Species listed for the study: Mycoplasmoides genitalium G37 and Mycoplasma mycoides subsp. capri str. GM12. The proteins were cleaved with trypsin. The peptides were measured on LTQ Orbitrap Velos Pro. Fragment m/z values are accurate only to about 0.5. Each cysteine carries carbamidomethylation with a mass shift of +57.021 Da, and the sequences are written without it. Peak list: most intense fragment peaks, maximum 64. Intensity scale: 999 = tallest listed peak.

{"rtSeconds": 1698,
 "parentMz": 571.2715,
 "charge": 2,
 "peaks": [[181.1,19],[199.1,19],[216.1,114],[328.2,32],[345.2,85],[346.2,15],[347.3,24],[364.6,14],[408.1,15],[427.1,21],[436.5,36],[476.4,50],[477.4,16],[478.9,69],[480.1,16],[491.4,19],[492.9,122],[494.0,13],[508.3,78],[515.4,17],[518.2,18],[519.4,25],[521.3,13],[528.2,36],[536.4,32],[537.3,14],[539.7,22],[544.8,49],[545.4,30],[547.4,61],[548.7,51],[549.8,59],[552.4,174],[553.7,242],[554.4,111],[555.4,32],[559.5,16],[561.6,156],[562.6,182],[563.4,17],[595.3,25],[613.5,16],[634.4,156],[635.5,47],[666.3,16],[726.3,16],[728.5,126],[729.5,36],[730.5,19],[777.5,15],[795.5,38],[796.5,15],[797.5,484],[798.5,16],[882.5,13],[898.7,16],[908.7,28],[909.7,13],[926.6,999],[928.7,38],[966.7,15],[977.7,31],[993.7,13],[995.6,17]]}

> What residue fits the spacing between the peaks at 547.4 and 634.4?
Between the peaks lies a gap of 87.0, matching serine (S), for which the residue mass is 87.0.

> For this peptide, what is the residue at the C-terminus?
Residue: lysine (K).

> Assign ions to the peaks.
347.3 y3 +SIK, 476.4 y4 +E, 547.4 y5 +A, 634.4 y6 +S, 797.5 y7 +Y, 926.6 y8 +E, 216.1 b2 +SQ, 345.2 b3 +E, 508.3 b4 +Y, 595.3 b5 +S, 795.5 b7 +AE, 908.7 y8-H2O, 328.2 b3-NH3, 977.7 b9-H2O, 562.6 precursor-H2O^2+, 477.4 y4 isotope, 635.5 y6 isotope, 796.5 b7 isotope, 798.5 y7 isotope, 909.7 y8-H2O isotope

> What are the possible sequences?
SQEYSAESIK (secure, 99%)

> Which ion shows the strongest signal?
The identity of the m/z 926.6 peak is y8: the last 8 residues (EYSAESIK), charge 1+.

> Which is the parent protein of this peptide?
DNA gyrase subunit B (gyrB, A0AAE2EI89, Mycoplasma mycoides), residues 2 to 11.